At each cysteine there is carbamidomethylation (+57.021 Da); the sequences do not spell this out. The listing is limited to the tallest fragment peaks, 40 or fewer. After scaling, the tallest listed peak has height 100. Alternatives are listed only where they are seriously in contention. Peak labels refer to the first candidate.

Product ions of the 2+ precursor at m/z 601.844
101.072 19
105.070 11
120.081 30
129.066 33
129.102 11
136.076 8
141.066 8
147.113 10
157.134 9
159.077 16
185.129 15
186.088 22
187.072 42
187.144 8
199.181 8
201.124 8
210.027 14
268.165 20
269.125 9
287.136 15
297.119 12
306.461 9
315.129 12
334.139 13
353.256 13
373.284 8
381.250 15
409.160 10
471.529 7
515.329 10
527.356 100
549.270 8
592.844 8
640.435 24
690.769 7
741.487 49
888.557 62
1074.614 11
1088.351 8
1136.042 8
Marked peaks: 147.11 = y1 +K, 373.28 = y3 +LL, 527.36 = y5 +PG, 640.44 = y6 +L, 741.49 = y7 +T, 888.56 = y8 +F, 1074.61 = y10 +GE, 129.07 = b2 +GA, 186.09 = b3 +G, 315.13 = b4 +E, 129.10 = y1-18, 297.12 = b4-18, 101.07 = a2, 287.14 = a4, 592.84 = prec-18^2, 159.08 = internal-GE-28, 187.07 = internal-GE, 268.17 = internal-LPG, 334.14 = internal-GEF, 381.25 = internal-LPGL, 120.08 = imm. F
Ranking:
1. GAGEFTLPGLLK	high
Modified residues: none
Chemical formula: C56H91N13O16
Explained intensity: 75%
Cleavages seen: 8 of 11
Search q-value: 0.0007
Taxon: Burkholderia thailandensis
Observed mass: 1201.673 Da
Residues the ladder does not order: G1-A2, P8-G9

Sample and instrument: The study's record names Homo sapiens and Burkholderia thailandensis. The study applies BONCAT labelling (azidonorleucine incorporated through an engineered methionyl-tRNA synthetase, then biotin click chemistry and streptavidin enrichment) to Burkholderia thailandensis. It profiles the bacterial proteome during infection of A549 human lung epithelial cells and compares it with bacterial monoculture in LB. Input lysates and enriched eluates were analysed, with three biological replicates per condition for the quantitative comparison. Conditions of this sample: extract: total lysate (input); fraction: gel band 9. Digestion protease: trypsin. Tandem mass spectra were obtained on Q Exactive.